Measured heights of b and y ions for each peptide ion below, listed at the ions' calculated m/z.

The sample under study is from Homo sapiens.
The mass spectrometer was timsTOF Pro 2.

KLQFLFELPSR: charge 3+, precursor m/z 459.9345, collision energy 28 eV
{262.151, 42%} "y2+",
{359.204, 73%} "y3+",
{370.245, 52%} "b3+",
{472.288, 31%} "y4+",
{517.313, 35%} "b4+",
{601.330, 42%} "y5+",
{602.342, 31%} "b10++",
{630.397, 100%} "b5+",
{748.399, 38%} "y6+",
{777.466, 31%} "b6+",
{906.508, 46%} "b7+"

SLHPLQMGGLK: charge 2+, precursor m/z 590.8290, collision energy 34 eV
{260.197, 48%} "y2+",
{338.182, 100%} "b3+",
{505.280, 48%} "y5+",
{633.339, 46%} "y6+",
{676.378, 59%} "b6+",
{746.423, 37%} "y7+",
{807.418, 36%} "b7+",
{843.476, 56%} "y8+",
{921.461, 32%} "b9+",
{980.535, 20%} "y9+"

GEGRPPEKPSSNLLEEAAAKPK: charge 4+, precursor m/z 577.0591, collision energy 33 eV
{244.166, 50%} "y2+",
{372.261, 27%} "y3+",
{400.194, 47%} "b4+",
{443.298, 19%} "y4+",
{474.749, 28%} "b9++",
{514.335, 76%} "y5+",
{518.265, 80%} "b10++",
{561.781, 51%} "b11++",
{585.372, 34%} "y6+",
{618.802, 100%} "b12++",
{675.344, 48%} "b13++",
{714.414, 37%} "y7+",
{723.342, 32%} "b7+",
{731.886, 29%} "b14++",
{796.407, 77%} "b15++",
{843.457, 29%} "y8+",
{851.437, 39%} "b8+",
{860.929, 53%} "b16++",
{948.490, 41%} "b9+",
{956.541, 9%} "y9+",
{1122.554, 15%} "b11+"

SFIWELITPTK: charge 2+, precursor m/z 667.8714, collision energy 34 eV
{235.108, 36%} "b2+",
{345.213, 100%} "y3+",
{348.192, 28%} "b3+",
{446.261, 30%} "y4+",
{534.271, 8%} "b4+",
{559.345, 40%} "y5+",
{663.314, 24%} "b5+",
{672.429, 22%} "y6+",
{776.398, 26%} "b6+",
{801.472, 34%} "y7+",
{987.551, 30%} "y8+",
{1100.635, 36%} "y9+"

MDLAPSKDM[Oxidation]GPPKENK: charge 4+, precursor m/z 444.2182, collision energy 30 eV
{261.156, 42%} "y2+",
{360.159, 21%} "b3+",
{372.191, 50%} "b7++",
{385.214, 81%} "y7++",
{390.198, 100%} "y3+",
{429.705, 56%} "b8++",
{518.293, 95%} "y4+",
{528.249, 89%} "b5+",
{580.292, 92%} "y10++",
{615.281, 64%} "b6+",
{615.346, 38%} "y5+",
{623.808, 62%} "y11++",
{672.335, 62%} "y12++",
{712.399, 41%} "y6+",
{743.376, 40%} "b7+",
{769.420, 35%} "y7+",
{1031.483, 81%} "y9+",
{1159.578, 11%} "y10+"

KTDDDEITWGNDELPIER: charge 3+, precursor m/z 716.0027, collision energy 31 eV
{378.716, 33%} "y6++",
{459.706, 30%} "b8++",
{493.251, 27%} "y8++",
{514.298, 100%} "y4+",
{521.762, 32%} "y9++",
{614.801, 12%} "y10++",
{627.382, 18%} "y5+",
{638.278, 32%} "b11++",
{665.325, 34%} "y11++",
{695.792, 27%} "b12++",
{704.273, 24%} "b6+",
{721.867, 24%} "y12++",
{756.425, 22%} "y6+",
{760.313, 32%} "b13++",
{816.855, 32%} "b14++",
{817.357, 48%} "b7+",
{871.452, 25%} "y7+",
{918.405, 27%} "b8+",
{985.495, 9%} "y8+",
{1042.516, 23%} "y9+",
{1104.484, 13%} "b9+",
{1228.596, 10%} "y10+",
{1632.702, 18%} "b14+"

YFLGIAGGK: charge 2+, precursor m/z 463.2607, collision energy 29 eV
{261.156, 30%} "y3+",
{332.193, 63%} "y4+",
{424.223, 31%} "b3+",
{502.298, 29%} "y6+",
{615.382, 100%} "y7+",
{665.366, 32%} "b6+",
{762.451, 39%} "y8+"

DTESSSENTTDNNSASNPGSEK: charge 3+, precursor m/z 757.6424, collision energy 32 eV
{346.124, 52%} "b3+",
{433.157, 42%} "b4+",
{517.262, 99%} "y5+",
{520.189, 53%} "b5+",
{631.305, 59%} "y6+",
{660.787, 100%} "y13++",
{718.337, 44%} "y7+",
{736.263, 37%} "b7+",
{789.374, 70%} "y8+",
{832.853, 55%} "y16++",
{850.306, 50%} "b8+",
{876.406, 33%} "y9+",
{951.354, 47%} "b9+",
{963.401, 60%} "y19++",
{990.449, 38%} "y10+",
{1104.492, 43%} "y11+"

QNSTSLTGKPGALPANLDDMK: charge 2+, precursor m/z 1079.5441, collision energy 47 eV
{431.188, 81%} "b4+",
{508.207, 67%} "y4+",
{518.221, 100%} "b5+",
{903.424, 70%} "y8+",
{917.469, 59%} "b9+",
{1071.543, 80%} "b11+",
{1255.664, 97%} "b13+"

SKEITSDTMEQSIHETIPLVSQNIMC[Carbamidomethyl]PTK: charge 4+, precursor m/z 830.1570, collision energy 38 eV
{345.213, 55%} "y3+",
{505.244, 28%} "y4+",
{539.755, 90%} "y9++",
{636.284, 75%} "y5+",
{645.831, 46%} "y11++",
{694.357, 100%} "y12++",
{749.368, 51%} "y6+",
{761.368, 64%} "b7+",
{863.411, 52%} "y7+",
{965.957, 85%} "b17++",
{991.470, 42%} "y8+",
{1078.502, 59%} "y9+",
{1177.570, 37%} "y10+"

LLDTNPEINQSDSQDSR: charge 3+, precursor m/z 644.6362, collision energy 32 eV
{377.178, 100%} "y3+",
{557.293, 52%} "b5+",
{592.269, 77%} "y5+",
{654.346, 78%} "b6+",
{688.308, 85%} "y12++",
{707.295, 67%} "y6+",
{745.329, 6%} "y13++",
{783.388, 51%} "b7+",
{794.328, 57%} "y7+",
{896.472, 46%} "b8+",
{922.386, 63%} "y8+"